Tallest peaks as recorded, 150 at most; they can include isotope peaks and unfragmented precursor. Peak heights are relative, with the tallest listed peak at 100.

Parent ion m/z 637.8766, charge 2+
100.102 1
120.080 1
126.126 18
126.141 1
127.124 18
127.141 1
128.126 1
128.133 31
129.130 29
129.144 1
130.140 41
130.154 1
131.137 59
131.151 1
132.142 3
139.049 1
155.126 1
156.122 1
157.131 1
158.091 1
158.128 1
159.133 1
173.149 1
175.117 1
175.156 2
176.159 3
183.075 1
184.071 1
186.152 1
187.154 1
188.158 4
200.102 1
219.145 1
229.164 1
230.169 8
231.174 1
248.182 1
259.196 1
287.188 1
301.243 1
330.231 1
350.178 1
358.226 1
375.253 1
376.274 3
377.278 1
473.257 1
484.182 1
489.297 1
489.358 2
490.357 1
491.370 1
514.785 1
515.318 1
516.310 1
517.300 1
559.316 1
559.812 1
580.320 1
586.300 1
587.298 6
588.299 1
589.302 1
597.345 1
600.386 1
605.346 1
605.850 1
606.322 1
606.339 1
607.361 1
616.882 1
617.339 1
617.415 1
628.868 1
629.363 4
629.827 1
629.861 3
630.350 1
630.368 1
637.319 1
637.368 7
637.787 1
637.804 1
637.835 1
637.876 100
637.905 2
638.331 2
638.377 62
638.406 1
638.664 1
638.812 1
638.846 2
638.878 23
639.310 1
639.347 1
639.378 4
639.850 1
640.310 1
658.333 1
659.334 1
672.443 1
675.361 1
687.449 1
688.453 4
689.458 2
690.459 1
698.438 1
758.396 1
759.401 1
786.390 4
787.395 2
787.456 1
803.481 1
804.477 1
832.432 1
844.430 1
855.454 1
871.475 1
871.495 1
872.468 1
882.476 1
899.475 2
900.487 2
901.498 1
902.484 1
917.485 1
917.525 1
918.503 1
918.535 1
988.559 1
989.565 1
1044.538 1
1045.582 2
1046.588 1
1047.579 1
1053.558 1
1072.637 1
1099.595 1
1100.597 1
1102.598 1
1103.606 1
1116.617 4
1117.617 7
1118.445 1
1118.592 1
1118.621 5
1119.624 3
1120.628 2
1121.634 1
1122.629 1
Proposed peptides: {"[+229.1629]-GANDAQIK[+229.1629]": "high, 99%"}
Chemical formula: C49[13C]8H97N13[15N]2O17
Mass error: -0.7 ppm
Matched intensity: 80%
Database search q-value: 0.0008
From protein: J domain-containing protein (HaLaN_23845, A0A699ZV71)
Measured neutral mass: 1273.739 Da
Order taken from the database: none
Assigned peaks: 637.876 p²⁺, 638.377 p²⁺+i, 131.137 reporter, 130.140 reporter, 128.133 reporter, 129.130 reporter, 127.124 reporter, 126.126 reporter, 230.169 whole tag, 587.298 b4, 629.363 p-NH3²⁺, 688.453 y4, 786.390 b6, 629.861 p-NH3²⁺+i, 376.274 y1, 132.142 reporter+i, 689.458 y4+i, 899.475 b7, 489.358 y2, 787.395 b6+i, 900.487 b7+i, 588.299 b4+i, 658.333 b5, 917.525 y6, 630.368 p-NH3²⁺+2i, 988.559 y7, 803.481 y5, 690.459 y4+2i, 617.415 y3, 358.226 b2, 131.151 reporter, 758.396 a6, 628.868 p-H2O²⁺, 589.302 b4+2i, 330.231 a2, 231.174 whole tag+i, 287.188 b1, 259.196 a1, 490.357 y2+i, 759.401 a6+i, 377.278 y1+i, 804.477 y5+i, 989.565 y7+i, 128.126 reporter, 871.475 a7, 600.386 y3-NH3, 659.334 b5+i, 129.144 reporter, 918.535 y6+i

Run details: The sample: organism: Haematococcus pluvialis; material: extracellular vesicles from culture medium; treatment: high light (350 µmol/m2/s) and sodium acetate (45 mM) stress; extract: exosome protein extraction kit, tryptic peptides; method: TMT labelling, HPLC fractionation, LC-MS/MS. Proteins were cut into peptides with trypsin.